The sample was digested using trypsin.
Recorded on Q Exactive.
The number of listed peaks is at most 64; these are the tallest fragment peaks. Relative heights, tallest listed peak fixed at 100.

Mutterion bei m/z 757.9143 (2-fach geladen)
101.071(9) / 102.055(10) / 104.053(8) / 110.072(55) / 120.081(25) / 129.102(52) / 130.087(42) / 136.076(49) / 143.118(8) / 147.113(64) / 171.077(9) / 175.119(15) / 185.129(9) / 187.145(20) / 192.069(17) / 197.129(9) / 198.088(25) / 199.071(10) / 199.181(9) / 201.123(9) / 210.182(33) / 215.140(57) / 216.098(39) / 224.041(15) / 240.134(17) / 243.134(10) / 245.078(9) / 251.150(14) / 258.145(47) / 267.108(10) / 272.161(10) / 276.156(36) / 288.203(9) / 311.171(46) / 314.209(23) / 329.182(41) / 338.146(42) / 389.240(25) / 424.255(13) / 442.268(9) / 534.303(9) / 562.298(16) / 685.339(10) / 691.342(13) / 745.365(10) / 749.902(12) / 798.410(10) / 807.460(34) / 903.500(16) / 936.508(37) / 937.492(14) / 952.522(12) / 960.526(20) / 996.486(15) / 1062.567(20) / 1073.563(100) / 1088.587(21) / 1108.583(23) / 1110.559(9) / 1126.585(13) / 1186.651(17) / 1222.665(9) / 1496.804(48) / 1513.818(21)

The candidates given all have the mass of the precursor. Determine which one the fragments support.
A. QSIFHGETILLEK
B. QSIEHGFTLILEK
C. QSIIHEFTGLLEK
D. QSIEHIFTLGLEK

It's C: QSIIHEFTGLLEK. Compare the matched b and y ions: 7 for A, 7 for B, 11 for C and 8 for D.

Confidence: 0.99
Peak labels:
101.07	a1
102.06	immonium E
110.07	immonium H
120.08	immonium F
129.10	y1-H2O
130.09	y1-NH3
147.11	y1
198.09	b2-H2O
199.07	b2-NH3
201.12	int SI
215.14	int LE-CO
216.10	b2
243.13	int LE
251.15	int IH
258.15	y2-H2O
267.11	int HE
272.16	int TGL
276.16	y2
311.17	b3-H2O
314.21	int SII
329.18	b3
389.24	y3
424.26	b4-H2O
442.27	b4
562.30	b5-NH3
691.34	b6-NH3
807.46	y7
936.51	y8
996.49	b9-NH3
1073.56	y9
1108.58	b10-H2O
1126.59	b10
1186.65	y10